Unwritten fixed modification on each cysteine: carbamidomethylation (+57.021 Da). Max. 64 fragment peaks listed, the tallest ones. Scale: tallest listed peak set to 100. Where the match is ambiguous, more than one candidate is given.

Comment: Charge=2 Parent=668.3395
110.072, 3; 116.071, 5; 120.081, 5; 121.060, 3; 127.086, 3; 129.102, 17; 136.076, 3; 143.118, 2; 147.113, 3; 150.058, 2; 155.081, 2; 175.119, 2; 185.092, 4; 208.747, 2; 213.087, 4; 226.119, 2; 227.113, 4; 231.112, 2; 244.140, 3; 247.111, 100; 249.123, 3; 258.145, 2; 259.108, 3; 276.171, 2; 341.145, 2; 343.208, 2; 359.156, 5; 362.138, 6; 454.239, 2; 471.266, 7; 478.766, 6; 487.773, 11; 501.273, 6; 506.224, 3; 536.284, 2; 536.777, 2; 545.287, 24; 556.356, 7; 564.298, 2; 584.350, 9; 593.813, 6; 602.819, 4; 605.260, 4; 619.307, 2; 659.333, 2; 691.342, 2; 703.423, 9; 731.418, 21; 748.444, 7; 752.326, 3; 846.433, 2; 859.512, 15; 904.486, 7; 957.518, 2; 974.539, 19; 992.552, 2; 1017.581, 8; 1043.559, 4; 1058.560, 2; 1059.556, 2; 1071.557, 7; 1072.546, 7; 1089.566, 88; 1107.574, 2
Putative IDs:
1. SRVQLFKDDPM, 99%
PTMs: none; Molecular formula: C58H94N16O18S; Calculated monoisotopic mass: 1334.6653 Da; Matched intensity: 78%; Bonds covered: 9 of 10; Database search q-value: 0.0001; Taxon: Homo sapiens
Peaks accounted for:
247.111 → y2
1089.566 → b9
545.287 → b9++
731.418 → b6
974.539 → b8
859.512 → b7
487.773 → b8++
584.350 → b5
703.423 → a6
1072.546 → b9-NH3
471.266 → b4
556.356 → a5
1071.557 → b9-H2O
362.138 → y3
478.766 → b8-H2O++
593.813 → b10++
120.081 → imm. F
359.156 → int KDD
227.113 → b2-NH3
213.087 → int DP
605.260 → y5
185.092 → int DP-CO
506.224 → int FKDD
244.140 → b2
752.326 → y6
150.058 → y1
454.239 → b4-NH3
536.284 → b9-H2O++
659.333 → precursor-H2O++
536.777 → b9-NH3++
343.208 → b3
276.171 → int FK
957.518 → b8-NH3

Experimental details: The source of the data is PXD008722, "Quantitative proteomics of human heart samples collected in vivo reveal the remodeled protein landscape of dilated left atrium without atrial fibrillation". The sample was taken from Homo sapiens. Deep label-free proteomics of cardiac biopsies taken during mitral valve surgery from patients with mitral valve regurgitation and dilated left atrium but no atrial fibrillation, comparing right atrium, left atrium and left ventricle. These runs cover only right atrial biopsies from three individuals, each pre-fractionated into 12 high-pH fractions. Conditions of this sample: material: right atrium biopsy; clinical group: mitral valve regurgitation; fraction: 9. Digestion enzyme: trypsin. The instrument in this experiment was Q Exactive; ions were fragmented by HCD.